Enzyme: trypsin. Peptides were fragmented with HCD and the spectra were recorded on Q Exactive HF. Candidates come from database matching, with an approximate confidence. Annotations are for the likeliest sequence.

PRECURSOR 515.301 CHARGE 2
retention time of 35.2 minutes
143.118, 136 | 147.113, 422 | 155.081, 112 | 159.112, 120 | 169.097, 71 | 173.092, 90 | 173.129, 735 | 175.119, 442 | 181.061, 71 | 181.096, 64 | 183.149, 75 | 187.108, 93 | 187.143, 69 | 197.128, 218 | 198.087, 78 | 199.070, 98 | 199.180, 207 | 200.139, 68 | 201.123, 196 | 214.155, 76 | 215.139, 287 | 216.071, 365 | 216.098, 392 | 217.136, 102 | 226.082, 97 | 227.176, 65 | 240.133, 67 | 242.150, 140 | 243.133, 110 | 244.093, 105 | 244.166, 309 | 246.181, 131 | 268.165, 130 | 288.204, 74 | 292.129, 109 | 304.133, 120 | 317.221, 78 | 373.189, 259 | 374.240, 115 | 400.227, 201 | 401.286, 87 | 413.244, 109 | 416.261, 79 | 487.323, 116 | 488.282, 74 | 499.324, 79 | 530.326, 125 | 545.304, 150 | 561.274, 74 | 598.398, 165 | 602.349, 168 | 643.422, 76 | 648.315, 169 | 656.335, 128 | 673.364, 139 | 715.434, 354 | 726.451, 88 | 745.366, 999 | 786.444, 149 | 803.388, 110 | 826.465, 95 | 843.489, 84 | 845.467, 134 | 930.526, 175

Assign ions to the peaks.
m/z 147.113: y1
m/z 246.181: y2
m/z 374.240: y3
m/z 487.323: y4
m/z 244.166: y4²⁺
m/z 602.349: y5
m/z 715.434: y6
m/z 843.489: y7
m/z 930.526: y8
m/z 187.108: b2
m/z 826.465: y7-NH3
m/z 413.244: y7-H2O²⁺
m/z 169.097: b2-H2O
m/z 159.112: a2

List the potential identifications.
  VSQLDIQVK | very high

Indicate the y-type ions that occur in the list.
y1, y2, y3, y4, y5, y6, y7 and y8.

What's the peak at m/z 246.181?
The peak at m/z 246.181 is assigned to y2, which represents the last 2 residues (VK), charge 1+.

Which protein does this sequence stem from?
Early endosome antigen 1 (EEA1, A0AAA9T7M1), residues 692 to 700.